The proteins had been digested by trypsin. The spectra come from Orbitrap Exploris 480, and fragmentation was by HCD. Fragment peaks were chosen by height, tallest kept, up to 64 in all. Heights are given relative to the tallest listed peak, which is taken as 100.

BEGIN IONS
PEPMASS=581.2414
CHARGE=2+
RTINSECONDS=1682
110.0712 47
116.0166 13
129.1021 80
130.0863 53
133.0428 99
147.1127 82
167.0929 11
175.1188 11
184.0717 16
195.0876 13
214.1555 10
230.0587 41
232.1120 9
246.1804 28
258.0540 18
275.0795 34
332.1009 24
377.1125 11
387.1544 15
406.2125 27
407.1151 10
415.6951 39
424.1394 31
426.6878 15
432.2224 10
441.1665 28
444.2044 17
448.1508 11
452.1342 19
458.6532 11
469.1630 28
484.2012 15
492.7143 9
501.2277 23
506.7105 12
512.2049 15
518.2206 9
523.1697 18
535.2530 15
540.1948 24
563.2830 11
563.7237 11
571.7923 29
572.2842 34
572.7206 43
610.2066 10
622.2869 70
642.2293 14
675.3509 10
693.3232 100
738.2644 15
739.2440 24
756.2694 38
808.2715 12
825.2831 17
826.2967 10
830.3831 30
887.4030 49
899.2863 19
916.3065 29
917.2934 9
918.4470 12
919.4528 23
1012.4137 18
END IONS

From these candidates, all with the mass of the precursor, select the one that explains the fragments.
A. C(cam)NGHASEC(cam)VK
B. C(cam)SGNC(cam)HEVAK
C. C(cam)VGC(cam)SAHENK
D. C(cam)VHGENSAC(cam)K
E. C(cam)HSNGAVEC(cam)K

The answer is A. Totals of matched b and y ions: 18 for A, 2 for B, 2 for C, 2 for D and 3 for E.

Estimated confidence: 99%
Peak identities: y6 = 693.3232; a1 = 133.0428; y1 = 147.1127; y1-H2O = 129.1021; y5 = 622.2869; y1-NH3 = 130.0863; y8 = 887.4030; imm(H) = 110.0712; precursor-NH3++ = 572.7206; y7++ = 415.6951; b7 = 756.2694; b2 = 275.0795; y7 = 830.3831; b8 = 916.3065; a4 = 441.1665; b4 = 469.1630; y2 = 246.1804; y3 = 406.2125; b5 = 540.1948; b7-NH3 = 739.2440; b3 = 332.1009; y9++ = 501.2277; b8-NH3 = 899.2863; b4-NH3 = 452.1342; b2-NH3 = 258.0540; b5-NH3 = 523.1697; y8++ = 444.2044; b7-H2O = 738.2644; a5 = 512.2049; y4 = 535.2530; int GH = 195.0876; b8++ = 458.6532; int GH-CO = 167.0929; int ASEC(cam) = 448.1508; int SEC(cam) = 377.1125; b6-NH3 = 610.2066; y9-NH3++ = 492.7143; y4-NH3 = 518.2206